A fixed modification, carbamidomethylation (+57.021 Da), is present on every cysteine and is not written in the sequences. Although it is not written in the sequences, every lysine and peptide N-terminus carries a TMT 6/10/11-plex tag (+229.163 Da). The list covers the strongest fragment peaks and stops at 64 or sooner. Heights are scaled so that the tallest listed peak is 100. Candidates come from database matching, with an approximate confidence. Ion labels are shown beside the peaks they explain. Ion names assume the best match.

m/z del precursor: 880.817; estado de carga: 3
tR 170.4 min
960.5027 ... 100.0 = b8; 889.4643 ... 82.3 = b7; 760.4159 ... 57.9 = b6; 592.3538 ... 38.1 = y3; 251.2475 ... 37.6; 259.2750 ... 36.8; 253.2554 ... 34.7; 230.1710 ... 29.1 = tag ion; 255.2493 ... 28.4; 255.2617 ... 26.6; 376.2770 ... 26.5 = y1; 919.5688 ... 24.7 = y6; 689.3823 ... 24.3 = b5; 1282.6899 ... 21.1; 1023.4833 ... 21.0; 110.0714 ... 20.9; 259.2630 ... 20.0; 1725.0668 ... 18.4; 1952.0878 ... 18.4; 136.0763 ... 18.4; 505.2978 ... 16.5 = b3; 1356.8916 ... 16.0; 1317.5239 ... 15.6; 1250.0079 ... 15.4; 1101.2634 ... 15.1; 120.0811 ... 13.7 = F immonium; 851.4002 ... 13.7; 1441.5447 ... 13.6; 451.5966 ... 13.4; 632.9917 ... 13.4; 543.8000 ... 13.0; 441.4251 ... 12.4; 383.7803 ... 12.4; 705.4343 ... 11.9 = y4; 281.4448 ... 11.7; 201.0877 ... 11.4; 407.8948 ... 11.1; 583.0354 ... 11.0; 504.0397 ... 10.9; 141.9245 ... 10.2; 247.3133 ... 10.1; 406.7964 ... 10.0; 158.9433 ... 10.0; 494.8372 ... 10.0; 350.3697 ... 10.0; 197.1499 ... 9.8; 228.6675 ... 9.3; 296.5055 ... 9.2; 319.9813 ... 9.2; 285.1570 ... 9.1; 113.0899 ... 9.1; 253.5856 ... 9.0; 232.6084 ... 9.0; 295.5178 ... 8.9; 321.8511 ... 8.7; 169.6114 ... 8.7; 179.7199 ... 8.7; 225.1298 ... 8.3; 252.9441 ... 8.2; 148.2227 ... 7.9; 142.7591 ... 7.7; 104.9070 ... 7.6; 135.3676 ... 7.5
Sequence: GFAPSAEAVAATSAGGFTILSEK
Conf.: high, 90%
Modified residues: only the fixed ones
Elemental formula: C113[13C]8H192N26[15N]2O37
Theoretical neutral mass: 2639.4212 Da
Share of listed intensity explained: 37%
Bonds covered: 9 of 22
Order not shown by the fragments: G1-A3, P4-S5, V9-F17, T18-I19, S21-E22

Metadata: Sample species: Mytilus galloprovincialis. Conditions of this sample: run type: fraction series; material: hemocytes; tmt mix: 5 control and 5 Vibrio splendidus infected pools; fraction: high pH fraction 6. The peptides result from digestion with trypsin. Acquisition was done on LTQ Orbitrap Elite.